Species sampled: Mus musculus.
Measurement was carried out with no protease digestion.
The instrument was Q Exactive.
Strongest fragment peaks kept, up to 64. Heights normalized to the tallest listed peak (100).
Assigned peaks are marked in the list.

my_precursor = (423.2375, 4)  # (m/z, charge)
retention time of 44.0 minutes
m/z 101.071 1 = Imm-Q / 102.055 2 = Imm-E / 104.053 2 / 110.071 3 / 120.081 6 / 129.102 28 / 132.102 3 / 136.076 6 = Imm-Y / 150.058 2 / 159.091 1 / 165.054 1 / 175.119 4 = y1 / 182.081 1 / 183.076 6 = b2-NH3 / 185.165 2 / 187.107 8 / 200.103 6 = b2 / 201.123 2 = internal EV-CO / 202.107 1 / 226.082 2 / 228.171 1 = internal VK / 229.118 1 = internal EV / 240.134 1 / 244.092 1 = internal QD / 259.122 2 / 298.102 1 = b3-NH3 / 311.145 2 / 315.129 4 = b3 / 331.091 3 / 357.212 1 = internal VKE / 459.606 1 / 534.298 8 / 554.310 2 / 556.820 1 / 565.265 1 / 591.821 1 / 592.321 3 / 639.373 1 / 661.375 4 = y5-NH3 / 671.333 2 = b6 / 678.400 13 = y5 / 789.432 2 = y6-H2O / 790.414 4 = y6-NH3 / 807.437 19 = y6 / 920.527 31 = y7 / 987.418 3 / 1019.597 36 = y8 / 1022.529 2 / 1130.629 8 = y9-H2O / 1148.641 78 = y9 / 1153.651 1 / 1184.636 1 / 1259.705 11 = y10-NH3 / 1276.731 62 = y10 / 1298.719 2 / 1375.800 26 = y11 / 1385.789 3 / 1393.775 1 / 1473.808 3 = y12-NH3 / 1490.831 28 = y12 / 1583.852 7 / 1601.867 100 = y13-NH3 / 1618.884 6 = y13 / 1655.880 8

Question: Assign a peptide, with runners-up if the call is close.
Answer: AQDVKEVIEYARLR
Conf.: 0.99

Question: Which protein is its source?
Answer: Beta-hexosaminidase subunit alpha (Hexa, P29416), residues 236 to 249.